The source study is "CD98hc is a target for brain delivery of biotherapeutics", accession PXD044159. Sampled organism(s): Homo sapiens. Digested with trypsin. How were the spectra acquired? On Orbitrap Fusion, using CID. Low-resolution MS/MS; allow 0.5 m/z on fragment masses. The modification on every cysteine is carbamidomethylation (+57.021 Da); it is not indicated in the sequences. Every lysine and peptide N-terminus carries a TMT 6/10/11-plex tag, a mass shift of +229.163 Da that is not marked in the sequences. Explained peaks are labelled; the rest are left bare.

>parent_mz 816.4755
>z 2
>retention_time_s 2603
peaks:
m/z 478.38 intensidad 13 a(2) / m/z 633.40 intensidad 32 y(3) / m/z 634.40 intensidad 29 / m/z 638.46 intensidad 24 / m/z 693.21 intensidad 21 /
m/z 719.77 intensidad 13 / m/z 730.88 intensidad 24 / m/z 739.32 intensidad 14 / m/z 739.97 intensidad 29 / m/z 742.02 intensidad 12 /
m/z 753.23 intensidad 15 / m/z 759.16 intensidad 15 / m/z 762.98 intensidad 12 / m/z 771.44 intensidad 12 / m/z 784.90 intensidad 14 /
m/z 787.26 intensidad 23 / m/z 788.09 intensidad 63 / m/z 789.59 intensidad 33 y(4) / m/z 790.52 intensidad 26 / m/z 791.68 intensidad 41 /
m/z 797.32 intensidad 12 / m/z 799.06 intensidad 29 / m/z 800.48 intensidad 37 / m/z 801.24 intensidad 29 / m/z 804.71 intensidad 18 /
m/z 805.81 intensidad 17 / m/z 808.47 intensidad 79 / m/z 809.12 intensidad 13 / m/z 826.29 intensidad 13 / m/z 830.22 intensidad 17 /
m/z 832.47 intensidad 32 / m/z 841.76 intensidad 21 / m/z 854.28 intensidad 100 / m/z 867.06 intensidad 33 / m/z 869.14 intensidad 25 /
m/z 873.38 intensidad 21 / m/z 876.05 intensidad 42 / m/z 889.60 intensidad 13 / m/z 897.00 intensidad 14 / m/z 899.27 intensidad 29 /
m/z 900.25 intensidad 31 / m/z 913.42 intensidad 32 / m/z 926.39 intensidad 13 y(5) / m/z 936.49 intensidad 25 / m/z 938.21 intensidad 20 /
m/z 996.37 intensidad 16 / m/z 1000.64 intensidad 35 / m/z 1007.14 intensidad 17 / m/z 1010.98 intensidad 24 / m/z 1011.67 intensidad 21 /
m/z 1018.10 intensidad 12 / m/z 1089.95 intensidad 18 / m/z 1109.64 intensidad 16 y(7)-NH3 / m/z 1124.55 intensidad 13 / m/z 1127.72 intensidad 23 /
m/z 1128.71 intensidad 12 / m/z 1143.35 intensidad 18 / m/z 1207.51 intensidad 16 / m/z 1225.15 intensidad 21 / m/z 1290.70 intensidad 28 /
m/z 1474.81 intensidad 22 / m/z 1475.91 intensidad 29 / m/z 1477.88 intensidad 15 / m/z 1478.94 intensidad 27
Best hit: LYSIHRPCK
How sure: 0.70
Precursor neutral mass: 1630.936 Da